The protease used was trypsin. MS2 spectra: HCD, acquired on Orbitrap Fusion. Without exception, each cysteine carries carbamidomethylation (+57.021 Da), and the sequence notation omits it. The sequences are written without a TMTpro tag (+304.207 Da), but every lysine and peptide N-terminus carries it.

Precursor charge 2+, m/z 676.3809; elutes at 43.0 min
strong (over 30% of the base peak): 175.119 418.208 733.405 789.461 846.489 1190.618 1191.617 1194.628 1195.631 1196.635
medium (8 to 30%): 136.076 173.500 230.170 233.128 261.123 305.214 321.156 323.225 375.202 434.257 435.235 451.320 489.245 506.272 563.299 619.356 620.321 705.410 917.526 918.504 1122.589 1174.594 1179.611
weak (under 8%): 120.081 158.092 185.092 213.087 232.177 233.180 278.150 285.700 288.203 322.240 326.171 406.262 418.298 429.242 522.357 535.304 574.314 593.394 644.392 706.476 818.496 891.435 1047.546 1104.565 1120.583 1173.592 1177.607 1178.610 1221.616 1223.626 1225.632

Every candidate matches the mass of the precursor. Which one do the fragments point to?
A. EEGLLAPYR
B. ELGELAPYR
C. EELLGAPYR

A, EEGLLAPYR.

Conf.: 0.99
Interpreted peaks:
Y immonium	136.076
y1-NH3	158.092
y1	175.119
whole tag	305.214
y2-NH3	321.156
a1	406.262
y3-NH3	418.208
b1	434.257
y3	435.235
y4-NH3	489.245
y4	506.272
a2	535.304
b2	563.299
y5	619.356
b3	620.321
a4	705.410
b4	733.405
y7	789.461
a5	818.496
b5	846.489
b6	917.526
y8	918.504